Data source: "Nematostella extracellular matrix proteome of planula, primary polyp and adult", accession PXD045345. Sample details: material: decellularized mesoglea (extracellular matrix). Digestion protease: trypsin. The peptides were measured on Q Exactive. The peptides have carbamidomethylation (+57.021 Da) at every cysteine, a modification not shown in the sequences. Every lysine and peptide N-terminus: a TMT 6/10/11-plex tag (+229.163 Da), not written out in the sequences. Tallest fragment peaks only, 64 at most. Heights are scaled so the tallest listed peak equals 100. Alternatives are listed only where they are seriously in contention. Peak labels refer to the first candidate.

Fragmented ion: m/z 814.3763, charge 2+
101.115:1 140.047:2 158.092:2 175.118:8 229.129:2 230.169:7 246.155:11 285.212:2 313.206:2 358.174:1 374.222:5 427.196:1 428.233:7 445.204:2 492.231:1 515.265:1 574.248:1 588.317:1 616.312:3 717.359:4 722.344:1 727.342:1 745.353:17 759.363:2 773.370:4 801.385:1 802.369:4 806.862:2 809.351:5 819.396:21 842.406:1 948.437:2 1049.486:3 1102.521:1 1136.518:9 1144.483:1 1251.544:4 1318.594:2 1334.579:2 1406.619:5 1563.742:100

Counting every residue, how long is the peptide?
12 residues in total.

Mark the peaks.
y1 +R (175.118); y2 +A (246.155); y6 (722.344); y7 +P (819.396); y8 +E (948.437); y9 +T (1049.486); y10 +S (1136.518); y11 +D (1251.544); b2 +M[Oxidation]D (492.231); b5 +STE (809.351); y1-NH3 (158.092); y2-NH3 (229.129); y3-NH3 (358.174); y4-NH3 (445.204); y7-H2O (801.385); y7-NH3 (802.369); b2-CH4SO (428.233); b3-CH4SO (515.265); b4-CH4SO (616.312); b5-CH4SO (745.353); b6-CH4SO (842.406); b8-CH4SO (1102.521); b10-CH4SO (1318.594); internal PPYSE (574.248); intact tag (230.169)

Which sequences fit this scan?
M[Oxidation]DSTEPPYSEAR [very strong]

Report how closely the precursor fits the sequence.
Referenced to the computed m/z of 814.3772, the error is -1.1 ppm.

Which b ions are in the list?
b2 and b5.

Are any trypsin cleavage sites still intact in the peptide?
It has none.

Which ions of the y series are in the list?
y1, y2, y6, y7, y8, y9, y10 and y11.